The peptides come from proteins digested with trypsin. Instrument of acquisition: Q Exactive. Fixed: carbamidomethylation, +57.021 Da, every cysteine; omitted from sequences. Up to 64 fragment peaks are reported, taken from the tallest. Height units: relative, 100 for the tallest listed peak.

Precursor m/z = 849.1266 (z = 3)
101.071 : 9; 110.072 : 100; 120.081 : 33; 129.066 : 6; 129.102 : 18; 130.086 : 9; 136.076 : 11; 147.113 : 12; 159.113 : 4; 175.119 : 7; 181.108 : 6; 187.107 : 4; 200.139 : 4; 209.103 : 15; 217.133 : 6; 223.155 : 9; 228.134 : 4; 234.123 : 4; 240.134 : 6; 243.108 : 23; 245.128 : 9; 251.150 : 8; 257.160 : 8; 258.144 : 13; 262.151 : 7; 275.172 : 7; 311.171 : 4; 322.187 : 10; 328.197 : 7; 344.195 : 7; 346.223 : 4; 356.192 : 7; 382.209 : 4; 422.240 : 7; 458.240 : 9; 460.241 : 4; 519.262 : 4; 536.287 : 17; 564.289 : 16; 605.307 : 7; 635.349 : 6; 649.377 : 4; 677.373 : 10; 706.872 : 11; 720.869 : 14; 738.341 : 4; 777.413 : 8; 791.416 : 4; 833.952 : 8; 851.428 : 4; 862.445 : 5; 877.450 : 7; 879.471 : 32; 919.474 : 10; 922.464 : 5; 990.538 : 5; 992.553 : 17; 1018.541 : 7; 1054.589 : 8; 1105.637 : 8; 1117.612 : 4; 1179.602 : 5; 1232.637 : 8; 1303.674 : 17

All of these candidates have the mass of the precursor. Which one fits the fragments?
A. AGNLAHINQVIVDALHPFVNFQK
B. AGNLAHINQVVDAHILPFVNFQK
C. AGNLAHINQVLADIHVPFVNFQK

It's B: AGNLAHINQVVDAHILPFVNFQK. Matched b and y ion counts: 16 for A, 23 for B and 16 for C.

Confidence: almost certain, 99%
Matched peaks:
m/z 101.07: a2
m/z 110.07: immonium H
m/z 120.08: immonium F
m/z 129.07: b2
m/z 129.10: y1-H2O
m/z 130.09: y1-NH3
m/z 147.11: y1
m/z 181.11: internal AH-CO
m/z 200.14: internal NL-CO
m/z 209.10: internal AH
m/z 217.13: internal PF-CO
m/z 223.16: internal HI-CO
m/z 228.13: internal NL
m/z 243.11: b3
m/z 245.13: internal PF
m/z 251.15: internal HI
m/z 257.16: y2-H2O
m/z 258.14: y2-NH3
m/z 275.17: y2
m/z 322.19: internal LAH
m/z 328.20: a4
m/z 344.20: internal PFV
m/z 356.19: b4
m/z 422.24: y3
m/z 458.24: internal PFVN
m/z 460.24: b9++
m/z 536.29: y4
m/z 564.29: b6
m/z 605.31: internal PFVNF
m/z 635.35: y5
m/z 649.38: a7
m/z 677.37: b7
m/z 720.87: b14++
m/z 777.41: b15++
m/z 791.42: b8
m/z 833.95: b16++
m/z 862.45: y7-NH3
m/z 879.47: y7
m/z 919.47: b9
m/z 992.55: y8
m/z 1018.54: b10
m/z 1105.64: y9
m/z 1117.61: b11
m/z 1232.64: b12
m/z 1303.67: b13